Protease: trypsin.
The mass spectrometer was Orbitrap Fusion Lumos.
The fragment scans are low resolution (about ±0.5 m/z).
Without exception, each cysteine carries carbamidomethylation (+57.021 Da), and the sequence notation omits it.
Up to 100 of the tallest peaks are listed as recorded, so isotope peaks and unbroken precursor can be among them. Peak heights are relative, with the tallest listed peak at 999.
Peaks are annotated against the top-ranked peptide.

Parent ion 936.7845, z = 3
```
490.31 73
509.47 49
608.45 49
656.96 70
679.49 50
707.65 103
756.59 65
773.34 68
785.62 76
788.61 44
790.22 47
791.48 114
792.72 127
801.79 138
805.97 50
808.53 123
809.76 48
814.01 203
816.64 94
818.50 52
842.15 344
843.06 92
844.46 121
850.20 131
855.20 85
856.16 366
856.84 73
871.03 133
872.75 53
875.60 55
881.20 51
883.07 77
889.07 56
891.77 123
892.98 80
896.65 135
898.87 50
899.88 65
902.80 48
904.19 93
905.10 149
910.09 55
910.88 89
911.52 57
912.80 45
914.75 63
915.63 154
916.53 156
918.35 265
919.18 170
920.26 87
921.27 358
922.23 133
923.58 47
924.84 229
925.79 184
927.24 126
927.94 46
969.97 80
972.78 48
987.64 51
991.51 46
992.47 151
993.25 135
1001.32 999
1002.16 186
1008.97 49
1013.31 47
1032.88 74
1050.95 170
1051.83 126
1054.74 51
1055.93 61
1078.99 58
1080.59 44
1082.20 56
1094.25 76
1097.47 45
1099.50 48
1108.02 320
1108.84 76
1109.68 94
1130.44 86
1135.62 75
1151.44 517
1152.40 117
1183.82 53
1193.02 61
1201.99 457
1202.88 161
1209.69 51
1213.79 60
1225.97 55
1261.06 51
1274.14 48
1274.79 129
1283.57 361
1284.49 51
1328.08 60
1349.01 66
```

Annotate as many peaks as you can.
679.49: y6
1099.50: y10
1213.79: y11
707.65: y13++
842.15: y16++
921.27: y18++
1001.32: y19++
1050.95: y20++
1108.02: y21++
1151.44: y22++
1201.99: y23++
1283.57: y24++
808.53: b8
1008.97: b20++

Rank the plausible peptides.
SGVYTSNVCGTGPDTVNHAVLAVGYNR - 0.99